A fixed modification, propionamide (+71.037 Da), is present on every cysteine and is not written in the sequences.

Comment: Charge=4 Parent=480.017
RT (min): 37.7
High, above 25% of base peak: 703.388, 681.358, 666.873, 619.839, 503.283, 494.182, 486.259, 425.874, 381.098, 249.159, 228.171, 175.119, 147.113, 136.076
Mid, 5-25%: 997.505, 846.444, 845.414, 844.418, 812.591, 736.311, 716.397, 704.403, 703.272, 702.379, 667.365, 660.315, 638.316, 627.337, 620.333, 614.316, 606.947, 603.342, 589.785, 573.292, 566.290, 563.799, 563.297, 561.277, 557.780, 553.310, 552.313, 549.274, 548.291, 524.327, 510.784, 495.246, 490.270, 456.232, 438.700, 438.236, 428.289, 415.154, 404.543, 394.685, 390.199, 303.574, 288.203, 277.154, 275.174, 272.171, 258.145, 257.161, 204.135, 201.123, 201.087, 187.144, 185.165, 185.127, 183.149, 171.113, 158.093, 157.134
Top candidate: KIDEVPSRAELIQYQK
Confidence: 0.99
Alternatives: none found
Mods: none; Monoisotopic mass: 1916.0367 Da; Explained intensity: 30%; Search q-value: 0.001; Organism: Bos taurus; Stretches of unproven order: K1-E4, P6-E10
Peak assignments:
mz,ion
147.113,y1
275.174,y2
438.236,y3
566.290,y4
666.873,y11++
716.397,y12++
486.259,b4
563.297,b10++
619.839,b11++
548.291,b14+++
257.161,y2-H2O
258.145,y2-NH3
549.274,y4-NH3
490.270,b9-NH3++
667.365,b12-H2O++
136.076,immonium Y
563.799,b10++ isotope

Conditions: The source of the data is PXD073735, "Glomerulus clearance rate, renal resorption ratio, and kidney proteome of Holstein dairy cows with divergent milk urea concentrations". The sample under study is from Bos taurus. Sample conditions: strain: German Holstein; material: kidney cortex and medulla; medium: total mixed ration, 15% crude protein. Protease for the digest: trypsin. Acquisition instrument: Q Exactive HF.